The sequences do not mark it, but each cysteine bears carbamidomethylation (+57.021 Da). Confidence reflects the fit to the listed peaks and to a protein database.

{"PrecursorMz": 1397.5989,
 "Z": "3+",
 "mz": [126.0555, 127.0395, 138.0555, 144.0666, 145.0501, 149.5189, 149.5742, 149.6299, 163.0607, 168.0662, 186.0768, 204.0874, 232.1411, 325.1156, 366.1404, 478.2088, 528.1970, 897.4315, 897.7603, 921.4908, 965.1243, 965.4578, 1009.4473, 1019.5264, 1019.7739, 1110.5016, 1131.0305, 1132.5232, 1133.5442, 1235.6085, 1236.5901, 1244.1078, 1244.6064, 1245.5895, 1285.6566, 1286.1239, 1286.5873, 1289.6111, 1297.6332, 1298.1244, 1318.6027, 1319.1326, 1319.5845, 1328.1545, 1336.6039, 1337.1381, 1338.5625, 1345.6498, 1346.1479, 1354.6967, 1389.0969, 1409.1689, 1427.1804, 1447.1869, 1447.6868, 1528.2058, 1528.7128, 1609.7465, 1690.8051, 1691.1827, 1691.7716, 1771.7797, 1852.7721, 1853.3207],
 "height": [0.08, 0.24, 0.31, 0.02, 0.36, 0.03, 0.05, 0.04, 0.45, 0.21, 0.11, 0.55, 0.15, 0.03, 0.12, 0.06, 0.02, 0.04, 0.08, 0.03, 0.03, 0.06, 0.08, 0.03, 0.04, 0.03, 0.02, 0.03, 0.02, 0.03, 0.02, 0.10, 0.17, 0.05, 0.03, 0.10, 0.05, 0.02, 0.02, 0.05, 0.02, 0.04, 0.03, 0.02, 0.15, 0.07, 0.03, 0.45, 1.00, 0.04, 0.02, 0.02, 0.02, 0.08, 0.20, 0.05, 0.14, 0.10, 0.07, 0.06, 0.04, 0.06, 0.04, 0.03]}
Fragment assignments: y2 232.1411; y4 478.2088; y9 1009.4473; y10 1110.5016; y12 1336.6039; oxonium HexNAc fragment 138.0555; oxonium HexNAc fragment 144.0666; oxonium HexNAc-2H2O 168.0662; oxonium HexNAc-H2O 186.0768; oxonium HexNAc 204.0874; oxonium HexHexNAc 366.1404; oxonium Hex2HexNAc 528.1970; Y1+++ 897.4315; Y2+++ 965.1243; Y0++ 1244.1078; Y1++ 1345.6498; Y2++ 1447.1869; Y3++ 1528.2058; Y1+++ isotope 897.7603; Y2+++ isotope 965.4578; Y0++ isotope 1244.6064; Y1++ isotope 1346.1479; Y2++ isotope 1447.6868; Y3++ isotope 1528.7128
Best hit: LN(+1702.58)YTKGATSSKPETPGVYDMDGR at M+1
Assignment confidence: 0.90
Alternatives: -
Calculated mass: 4188.7561 Da; From protein: Laminin subunit alpha-3 (LAMA3, Q16787); Location: 2501-2523; Taxon: Homo sapiens; Stretches of unproven order: L1-K11, P12-E13, P15-D19, M20-D21, G22-R23

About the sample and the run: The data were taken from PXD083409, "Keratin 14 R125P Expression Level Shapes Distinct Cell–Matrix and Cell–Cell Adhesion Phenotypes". The origin of the sample is Homo sapiens. Sample conditions: material: integrin adhesion complexes from keratinocytes; time: 72 h culture; extract: DTBP-crosslinked integrin adhesion complex isolation, in-gel trypsin digestion. Enzyme used for proteolysis: trypsin. The instrument used was Q Exactive HF.